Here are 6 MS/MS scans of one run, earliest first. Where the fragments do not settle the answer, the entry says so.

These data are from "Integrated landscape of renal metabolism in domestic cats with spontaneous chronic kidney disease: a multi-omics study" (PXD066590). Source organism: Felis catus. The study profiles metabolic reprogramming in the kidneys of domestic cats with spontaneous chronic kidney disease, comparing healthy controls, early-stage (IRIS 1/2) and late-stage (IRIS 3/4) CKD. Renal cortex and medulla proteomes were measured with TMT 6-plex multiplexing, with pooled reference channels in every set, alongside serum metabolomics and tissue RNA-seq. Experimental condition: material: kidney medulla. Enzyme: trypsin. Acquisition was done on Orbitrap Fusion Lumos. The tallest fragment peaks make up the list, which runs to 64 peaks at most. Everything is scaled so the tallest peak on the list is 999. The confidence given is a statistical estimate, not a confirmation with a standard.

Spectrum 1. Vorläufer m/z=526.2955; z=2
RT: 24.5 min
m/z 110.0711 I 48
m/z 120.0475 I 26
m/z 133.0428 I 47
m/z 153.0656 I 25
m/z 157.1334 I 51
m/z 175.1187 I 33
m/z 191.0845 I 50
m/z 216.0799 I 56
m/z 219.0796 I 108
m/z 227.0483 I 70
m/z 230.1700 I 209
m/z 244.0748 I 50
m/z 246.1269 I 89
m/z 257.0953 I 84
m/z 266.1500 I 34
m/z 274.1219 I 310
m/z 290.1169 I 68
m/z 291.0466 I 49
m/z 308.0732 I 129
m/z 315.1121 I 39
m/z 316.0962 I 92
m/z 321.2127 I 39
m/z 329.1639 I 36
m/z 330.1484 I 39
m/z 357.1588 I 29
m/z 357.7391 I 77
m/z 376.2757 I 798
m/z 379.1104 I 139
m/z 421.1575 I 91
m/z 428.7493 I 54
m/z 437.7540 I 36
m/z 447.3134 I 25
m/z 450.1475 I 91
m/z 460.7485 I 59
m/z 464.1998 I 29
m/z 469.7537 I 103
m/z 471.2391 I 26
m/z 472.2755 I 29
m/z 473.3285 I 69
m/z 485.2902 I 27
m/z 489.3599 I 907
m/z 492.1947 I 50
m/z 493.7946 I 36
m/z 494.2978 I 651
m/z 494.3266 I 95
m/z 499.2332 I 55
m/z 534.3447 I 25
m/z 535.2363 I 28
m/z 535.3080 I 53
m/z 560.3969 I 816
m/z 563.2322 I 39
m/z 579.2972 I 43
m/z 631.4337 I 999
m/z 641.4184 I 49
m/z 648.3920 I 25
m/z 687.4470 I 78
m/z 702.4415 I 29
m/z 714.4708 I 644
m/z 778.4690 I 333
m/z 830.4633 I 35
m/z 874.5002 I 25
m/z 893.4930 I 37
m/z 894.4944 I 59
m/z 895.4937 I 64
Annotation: Imm-C(cam) = 133.04, int M(+15.99)A-CO = 191.08, int M(+15.99)A = 219.08, tag ion = 230.17, a_2 = 246.13, b_2 = 274.12, int M(+15.99)AA = 290.12, int C(+57.02)M(+15.99) = 308.07, b_3-CH4SO = 357.16, y_1 = 376.28, int C(+57.02)M(+15.99)A = 379.11, b_3 = 421.16, y_6-CH4SO(2+) = 437.75, int C(+57.02)M(+15.99)AA = 450.15, a_4 = 464.20, y_6(2+) = 469.75, y_2 = 489.36, b_4 = 492.19, precursor-CH4SO(2+) = 494.30, b_5-CH4SO = 499.23, a_5 = 535.24, y_3 = 560.40, b_5 = 563.23, y_4 = 631.43, y_5-CH4SO = 714.47, y_5 = 778.47, y_6-CH4SO = 874.50
Putative peptide: LC(+57.02)M(+15.99)AALK(+229.16), probability 99%

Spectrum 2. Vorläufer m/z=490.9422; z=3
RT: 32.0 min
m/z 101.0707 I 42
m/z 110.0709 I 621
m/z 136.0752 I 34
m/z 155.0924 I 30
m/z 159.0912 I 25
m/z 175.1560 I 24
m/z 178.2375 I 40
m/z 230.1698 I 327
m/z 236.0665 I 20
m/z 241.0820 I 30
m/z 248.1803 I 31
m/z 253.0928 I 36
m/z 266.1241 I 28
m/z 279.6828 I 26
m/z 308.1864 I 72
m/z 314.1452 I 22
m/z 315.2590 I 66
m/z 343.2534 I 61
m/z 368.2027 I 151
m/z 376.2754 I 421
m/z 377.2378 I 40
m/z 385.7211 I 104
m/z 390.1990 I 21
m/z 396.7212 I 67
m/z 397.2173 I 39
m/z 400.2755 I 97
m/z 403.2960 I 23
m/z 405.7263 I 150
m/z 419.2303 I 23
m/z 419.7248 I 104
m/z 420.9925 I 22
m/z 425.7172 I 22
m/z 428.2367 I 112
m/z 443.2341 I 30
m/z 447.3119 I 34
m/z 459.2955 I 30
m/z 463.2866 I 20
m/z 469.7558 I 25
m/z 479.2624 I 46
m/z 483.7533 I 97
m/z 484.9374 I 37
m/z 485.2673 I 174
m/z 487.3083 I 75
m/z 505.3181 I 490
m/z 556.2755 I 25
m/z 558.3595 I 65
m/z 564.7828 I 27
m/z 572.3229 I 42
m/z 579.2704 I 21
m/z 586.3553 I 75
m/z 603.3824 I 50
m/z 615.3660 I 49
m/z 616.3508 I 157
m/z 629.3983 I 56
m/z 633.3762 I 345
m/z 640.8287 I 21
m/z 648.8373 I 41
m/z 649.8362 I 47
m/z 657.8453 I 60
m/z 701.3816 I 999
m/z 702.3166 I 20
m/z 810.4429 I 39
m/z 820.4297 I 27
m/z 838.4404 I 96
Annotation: Imm-Q = 101.07, Imm-H = 110.07, Imm-W = 159.09, tag ion = 230.17, int DH = 253.09, int HQ = 266.12, y_3-H2O(2+) = 308.19, a_1 = 315.26, b_1 = 343.25, y_1 = 376.28, y_4(2+) = 385.72, b_2 = 400.28, b_5(2+) = 419.72, y_5(2+) = 443.23, b_6(2+) = 483.75, precursor-H2O(3+) = 484.94, precursor-NH3(3+) = 485.27, y_2-H2O = 487.31, y_2 = 505.32, y_7-NH3(2+) = 556.28, a_3 = 558.36, y_7(2+) = 564.78, b_3 = 586.36, y_3-H2O = 615.37, y_3-NH3 = 616.35, y_3 = 633.38, b_4 = 701.38, a_5 = 810.44, b_5-H2O = 820.43, b_5 = 838.44
Putative peptide: (+229.16)-LGWDHQEK(+229.16), probability 99%

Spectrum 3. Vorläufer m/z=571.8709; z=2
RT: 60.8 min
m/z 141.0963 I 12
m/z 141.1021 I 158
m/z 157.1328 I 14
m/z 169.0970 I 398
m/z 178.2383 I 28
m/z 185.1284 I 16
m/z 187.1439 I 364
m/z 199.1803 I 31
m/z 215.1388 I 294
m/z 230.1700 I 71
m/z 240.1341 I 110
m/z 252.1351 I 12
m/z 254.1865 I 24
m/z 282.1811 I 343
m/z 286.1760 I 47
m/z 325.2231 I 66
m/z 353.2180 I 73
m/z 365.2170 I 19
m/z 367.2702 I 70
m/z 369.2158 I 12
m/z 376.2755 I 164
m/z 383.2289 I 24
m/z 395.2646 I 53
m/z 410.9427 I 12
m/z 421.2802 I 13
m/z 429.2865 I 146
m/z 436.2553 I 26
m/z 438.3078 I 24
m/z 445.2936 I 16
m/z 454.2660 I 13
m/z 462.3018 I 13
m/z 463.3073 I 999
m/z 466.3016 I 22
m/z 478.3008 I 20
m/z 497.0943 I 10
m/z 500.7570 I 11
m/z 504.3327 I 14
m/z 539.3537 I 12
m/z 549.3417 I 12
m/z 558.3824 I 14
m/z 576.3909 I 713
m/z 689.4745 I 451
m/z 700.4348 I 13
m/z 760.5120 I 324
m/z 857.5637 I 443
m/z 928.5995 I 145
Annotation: int AP-CO = 141.10, int IA-CO = 157.13, int AP = 169.10, int IA = 185.13, a_2 = 187.14, b_2 = 215.14, tag ion = 230.17, int APA = 240.13, int IAP = 282.18, b_3 = 286.18, int IAPA = 353.22, b_4-H2O = 365.22, y_1 = 376.28, b_4 = 383.23, int PALI = 395.26, y_6(2+) = 429.29, b_5-H2O = 436.26, y_2-H2O = 445.29, b_5 = 454.27, y_2 = 463.31, b_6-H2O = 549.34, y_3-H2O = 558.38, y_3 = 576.39, y_4 = 689.47, y_5 = 760.51, y_6 = 857.56, y_7 = 928.60
Putative peptide: TIAPALISK(+229.16), probability 99%

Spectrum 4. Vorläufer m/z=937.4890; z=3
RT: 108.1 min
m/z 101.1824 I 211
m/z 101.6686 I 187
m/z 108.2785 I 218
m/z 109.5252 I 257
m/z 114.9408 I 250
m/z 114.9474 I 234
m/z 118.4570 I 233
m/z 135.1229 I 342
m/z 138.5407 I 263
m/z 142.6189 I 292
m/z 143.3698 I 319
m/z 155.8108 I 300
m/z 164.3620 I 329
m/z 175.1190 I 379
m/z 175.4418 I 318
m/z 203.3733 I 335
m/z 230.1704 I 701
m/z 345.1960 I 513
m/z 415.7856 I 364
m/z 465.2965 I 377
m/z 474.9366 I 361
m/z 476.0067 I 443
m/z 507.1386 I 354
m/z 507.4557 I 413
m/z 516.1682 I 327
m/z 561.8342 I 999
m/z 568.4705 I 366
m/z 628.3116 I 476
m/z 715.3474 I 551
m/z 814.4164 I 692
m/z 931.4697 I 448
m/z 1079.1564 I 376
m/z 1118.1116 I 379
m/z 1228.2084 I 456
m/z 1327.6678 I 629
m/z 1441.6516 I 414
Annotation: y_1 = 175.12, tag ion = 230.17, b_1 = 345.20, y_6(2+) = 561.83, b_4 = 628.31, b_5 = 715.35, b_6 = 814.42, precursor-NH3(3+) = 931.47
Putative peptide: (+229.16)-DAPDSVLSTQGQSGDK(+229.16)WQYLR as its M+1 isotope, probability 90%

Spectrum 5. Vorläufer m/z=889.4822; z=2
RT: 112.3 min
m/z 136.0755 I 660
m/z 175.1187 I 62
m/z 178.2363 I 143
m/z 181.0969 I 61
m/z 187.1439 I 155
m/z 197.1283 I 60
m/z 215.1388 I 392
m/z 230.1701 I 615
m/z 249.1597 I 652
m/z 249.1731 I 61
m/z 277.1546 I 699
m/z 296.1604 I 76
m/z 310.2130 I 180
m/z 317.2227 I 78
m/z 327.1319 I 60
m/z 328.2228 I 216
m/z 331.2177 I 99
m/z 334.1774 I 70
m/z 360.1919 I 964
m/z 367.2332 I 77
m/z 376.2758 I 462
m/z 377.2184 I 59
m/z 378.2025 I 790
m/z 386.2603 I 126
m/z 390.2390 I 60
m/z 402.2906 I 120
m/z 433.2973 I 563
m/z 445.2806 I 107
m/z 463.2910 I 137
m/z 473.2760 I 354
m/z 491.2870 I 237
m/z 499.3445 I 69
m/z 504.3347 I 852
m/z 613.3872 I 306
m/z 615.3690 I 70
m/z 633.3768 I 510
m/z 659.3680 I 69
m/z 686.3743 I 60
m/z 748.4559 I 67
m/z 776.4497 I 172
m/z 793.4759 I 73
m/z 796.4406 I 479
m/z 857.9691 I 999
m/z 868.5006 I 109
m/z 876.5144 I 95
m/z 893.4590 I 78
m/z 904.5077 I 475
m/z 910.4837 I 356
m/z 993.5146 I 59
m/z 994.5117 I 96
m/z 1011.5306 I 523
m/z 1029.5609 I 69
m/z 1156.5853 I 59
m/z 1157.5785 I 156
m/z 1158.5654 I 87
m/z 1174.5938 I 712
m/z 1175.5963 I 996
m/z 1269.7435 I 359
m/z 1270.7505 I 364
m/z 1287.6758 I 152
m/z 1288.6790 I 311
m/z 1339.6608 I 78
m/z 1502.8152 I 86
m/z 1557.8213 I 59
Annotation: Imm-Y = 136.08, int IT-CO = 187.14, int IT-H2O = 197.13, int IT = 215.14, tag ion = 230.17, a_2 = 249.16, b_2 = 277.15, int ITL-H2O = 310.21, int ITL = 328.22, b_3-H2O = 360.19, y_1 = 376.28, b_3 = 378.20, int LIY = 390.24, y_2 = 433.30, a_4 = 463.29, b_4-H2O = 473.28, b_4 = 491.29, y_3 = 504.33, y_4-H2O = 615.37, y_4 = 633.38, y_5 = 796.44, y_6-NH3 = 893.46, y_6 = 910.48, y_7-H2O = 993.51, y_7-NH3 = 994.51, y_7 = 1011.53, y_8-H2O = 1156.59, y_8-NH3 = 1157.58, y_8 = 1174.59, y_8 M+1 = 1175.60, y_9 = 1287.68
Putative peptide: YITLIYTNYEAGK(+229.16), probability 99%

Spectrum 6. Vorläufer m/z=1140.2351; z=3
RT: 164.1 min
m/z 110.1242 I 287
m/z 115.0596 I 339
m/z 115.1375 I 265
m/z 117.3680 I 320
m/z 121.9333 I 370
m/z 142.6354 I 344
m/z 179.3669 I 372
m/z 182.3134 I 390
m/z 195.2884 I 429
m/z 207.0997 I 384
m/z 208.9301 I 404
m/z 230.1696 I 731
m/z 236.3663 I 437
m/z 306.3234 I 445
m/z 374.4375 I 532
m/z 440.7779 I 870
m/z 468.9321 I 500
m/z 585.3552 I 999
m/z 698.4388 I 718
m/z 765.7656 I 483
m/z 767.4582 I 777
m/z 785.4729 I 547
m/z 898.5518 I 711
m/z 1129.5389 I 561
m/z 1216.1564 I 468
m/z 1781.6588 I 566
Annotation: tag ion = 230.17, b_5 = 585.36, b_6 = 698.44, b_7-H2O = 767.46, b_7 = 785.47, b_8 = 898.55
Putative peptide: (+229.16)-AGGAVLSILDEMENVFVWEHLQSSEGQSR as its M+1 isotope, probability 50%